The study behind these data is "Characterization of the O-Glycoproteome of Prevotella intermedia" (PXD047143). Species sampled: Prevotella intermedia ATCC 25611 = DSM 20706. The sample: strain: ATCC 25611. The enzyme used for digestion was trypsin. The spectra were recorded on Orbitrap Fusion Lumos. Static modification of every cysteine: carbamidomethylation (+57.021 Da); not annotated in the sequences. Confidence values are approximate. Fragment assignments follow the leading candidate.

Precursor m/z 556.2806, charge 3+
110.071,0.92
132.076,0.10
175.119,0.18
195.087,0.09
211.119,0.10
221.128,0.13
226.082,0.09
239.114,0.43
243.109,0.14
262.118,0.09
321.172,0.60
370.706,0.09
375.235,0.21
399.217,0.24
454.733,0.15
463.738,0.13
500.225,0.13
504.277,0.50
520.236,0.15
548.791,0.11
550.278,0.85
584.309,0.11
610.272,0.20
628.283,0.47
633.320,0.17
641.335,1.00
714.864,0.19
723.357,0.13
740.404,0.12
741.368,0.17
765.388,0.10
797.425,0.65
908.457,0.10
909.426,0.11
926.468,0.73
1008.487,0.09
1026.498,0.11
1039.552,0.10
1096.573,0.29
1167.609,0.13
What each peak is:
- immonium H, 110.071
- y1+, 175.119
- a2+, 211.119
- b2+, 239.114
- int NAG, 243.109
- int FN, 262.118
- y5++, 321.172
- y6++, 370.706
- y3+, 375.235
- y7++, 399.217
- y8-H2O++, 454.733
- y8++, 463.738
- b4+, 500.225
- y4+, 504.277
- y10++, 548.791
- parent-H2O+++, 550.278
- y11++, 584.309
- b6-H2O+, 610.272
- b6+, 628.283
- y5+, 641.335
- y13++, 714.864
- b7-H2O+, 723.357
- y6+, 740.404
- b7+, 741.368
- y14++, 765.388
- y7+, 797.425
- y8-H2O+, 908.457
- b9-H2O+, 909.426
- y8+, 926.468
- b10-H2O+, 1008.487
- b10+, 1026.498
- y9+, 1039.552
- y10+, 1096.573
- y11+, 1167.609
Peptide call: HTFNAGIEGVHESLR - 99%
Modifications: none | Calculated monoisotopic mass: 1665.8223 Da | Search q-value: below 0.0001